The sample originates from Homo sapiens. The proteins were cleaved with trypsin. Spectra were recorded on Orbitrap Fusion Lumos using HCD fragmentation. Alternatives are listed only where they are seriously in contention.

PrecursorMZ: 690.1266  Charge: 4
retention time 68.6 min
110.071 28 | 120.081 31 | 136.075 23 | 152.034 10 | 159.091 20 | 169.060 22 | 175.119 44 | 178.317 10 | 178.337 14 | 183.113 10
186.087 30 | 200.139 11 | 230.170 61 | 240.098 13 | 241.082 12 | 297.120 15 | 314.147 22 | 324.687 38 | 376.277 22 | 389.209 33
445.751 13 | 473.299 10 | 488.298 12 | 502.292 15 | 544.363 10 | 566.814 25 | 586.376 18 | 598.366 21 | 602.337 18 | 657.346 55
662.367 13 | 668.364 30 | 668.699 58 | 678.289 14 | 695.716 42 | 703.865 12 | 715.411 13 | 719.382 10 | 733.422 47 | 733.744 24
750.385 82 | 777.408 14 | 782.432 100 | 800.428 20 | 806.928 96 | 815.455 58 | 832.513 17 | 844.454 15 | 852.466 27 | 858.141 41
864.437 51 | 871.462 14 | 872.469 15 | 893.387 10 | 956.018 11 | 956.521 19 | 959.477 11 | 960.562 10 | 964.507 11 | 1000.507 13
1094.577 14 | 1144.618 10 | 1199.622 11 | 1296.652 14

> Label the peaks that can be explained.
175.119 y1 +R
715.411 y6
844.454 y7 +E
959.477 y8 +D
657.346 y11²⁺ +PTR
750.385 y12²⁺ +W
806.928 y13²⁺ +I
864.437 y14²⁺ +D
695.716 y15³⁺ +K[TMT6plex]
782.432 y17³⁺ +FL
815.455 y18³⁺ +V
858.141 y19³⁺ +Q
186.087 b2 +GQ
314.147 b3 +Q
1296.652 y11-NH3
169.060 b2-NH3
297.120 b3-NH3
586.376 internal-LK[TMT6plex]D
120.081 imm F
159.091 imm W
230.170 cleaved tag

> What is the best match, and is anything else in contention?
GQQVFLK[TMT6plex]DIWPTRDEIQAVER (confidence 99%)